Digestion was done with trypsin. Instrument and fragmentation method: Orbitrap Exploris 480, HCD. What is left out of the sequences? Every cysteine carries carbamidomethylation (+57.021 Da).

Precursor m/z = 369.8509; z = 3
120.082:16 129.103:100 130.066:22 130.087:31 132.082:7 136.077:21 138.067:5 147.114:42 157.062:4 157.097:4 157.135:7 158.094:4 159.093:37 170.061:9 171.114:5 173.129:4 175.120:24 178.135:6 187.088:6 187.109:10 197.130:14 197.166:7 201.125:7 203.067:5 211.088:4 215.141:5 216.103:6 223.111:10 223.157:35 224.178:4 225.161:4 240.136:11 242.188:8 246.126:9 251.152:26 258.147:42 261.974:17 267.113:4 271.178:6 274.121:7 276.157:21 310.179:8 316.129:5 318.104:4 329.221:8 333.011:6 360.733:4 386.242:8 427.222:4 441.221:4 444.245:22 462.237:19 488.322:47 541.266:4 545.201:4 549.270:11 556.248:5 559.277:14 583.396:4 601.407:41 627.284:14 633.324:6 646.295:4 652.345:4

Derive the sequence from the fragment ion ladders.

In neutral form, the 3+ precursor at m/z 369.8509 has a mass of 1106.531 Da.

The y ions, taken from the C-terminus, build up from water plus a proton (19.018):
y1 147.114: +128.096 = K
y2 276.157: +129.043 = E
y3 462.237: +186.080 = W
y4 549.270: +87.033 = S
Remainder from the last y ion to MH+: 558.27 = a gap, not read here

With a proton (1.007) as the starting point, the b ladder from the N-terminus reads:
b2 242.188: +241.181 = a gap, perhaps K + L/I
b3 329.221: +87.033 = S
b4 444.245: +115.024 = D
b5 559.277: +115.032 = D

So far the sequence reads {241.181}SDDSWEK, with masses in place of the unread parts.

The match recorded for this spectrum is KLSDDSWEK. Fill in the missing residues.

KL accounts for the 241.181 gap (calc. 241.179).
Peptide mass: 1106.524 Da (calculated).

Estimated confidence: confident, 99%
Explained peaks: y1-H2O+ at 129.103 | y2-NH3++ at 130.066 | y1-NH3+ at 130.087 | y1+ at 147.114 | imm. W at 159.093 | y3-NH3++ at 223.111 | b2-H2O+ at 224.178 | b2-NH3+ at 225.161 | b2+ at 242.188 | y2-H2O+ at 258.147 | y2+ at 276.157 | b3+ at 329.221 | b4-NH3+ at 427.222 | b4+ at 444.245 | y3+ at 462.237 | b5-H2O+ at 541.266 | y4+ at 549.270 | b5+ at 559.277